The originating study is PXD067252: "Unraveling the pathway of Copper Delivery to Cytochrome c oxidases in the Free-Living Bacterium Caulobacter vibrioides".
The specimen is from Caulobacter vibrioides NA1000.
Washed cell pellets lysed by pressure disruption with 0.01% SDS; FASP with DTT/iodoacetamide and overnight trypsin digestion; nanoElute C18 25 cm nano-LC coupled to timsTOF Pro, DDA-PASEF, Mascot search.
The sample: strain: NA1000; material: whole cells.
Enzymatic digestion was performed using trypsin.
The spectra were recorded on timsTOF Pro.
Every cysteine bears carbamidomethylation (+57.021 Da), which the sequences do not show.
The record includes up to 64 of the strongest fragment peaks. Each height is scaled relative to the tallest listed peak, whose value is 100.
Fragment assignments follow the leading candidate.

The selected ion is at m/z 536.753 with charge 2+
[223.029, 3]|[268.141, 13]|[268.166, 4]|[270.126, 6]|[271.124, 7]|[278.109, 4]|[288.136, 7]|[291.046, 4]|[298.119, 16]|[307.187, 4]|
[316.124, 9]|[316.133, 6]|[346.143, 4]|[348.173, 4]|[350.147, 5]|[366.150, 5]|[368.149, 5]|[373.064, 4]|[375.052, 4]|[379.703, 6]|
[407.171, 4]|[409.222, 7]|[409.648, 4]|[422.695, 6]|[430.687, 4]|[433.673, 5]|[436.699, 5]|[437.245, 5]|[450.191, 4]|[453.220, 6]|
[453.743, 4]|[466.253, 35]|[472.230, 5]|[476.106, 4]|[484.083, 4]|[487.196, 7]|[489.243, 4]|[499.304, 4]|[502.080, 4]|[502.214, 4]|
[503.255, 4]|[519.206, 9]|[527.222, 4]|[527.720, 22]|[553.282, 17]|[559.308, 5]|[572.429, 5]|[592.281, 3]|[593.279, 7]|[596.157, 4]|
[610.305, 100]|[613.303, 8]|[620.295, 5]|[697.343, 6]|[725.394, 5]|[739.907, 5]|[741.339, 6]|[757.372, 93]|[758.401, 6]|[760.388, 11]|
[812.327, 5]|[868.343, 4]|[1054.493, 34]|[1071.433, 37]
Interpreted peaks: 268.141: y5-H2O++ | 288.136: a2 | 298.119: b2-H2O | 316.133: b2 | 466.253: y4 | 472.230: y8++ | 502.214: b4-H2O | 553.282: y5 | 593.279: y6-NH3 | 610.305: y6 | 757.372: y7
Possible peptides:
#1 EWFGSGPHR - almost certain, 99%
Mods: none
Elemental formula: C49H65N15O13
Monoisotopic mass: 1071.4886 Da
Cleavages seen: 5 of 8
From protein: FtsZ-localized protein C (fzlC, A0A0H3C3S1)
Residues the ladder does not order: G6-R9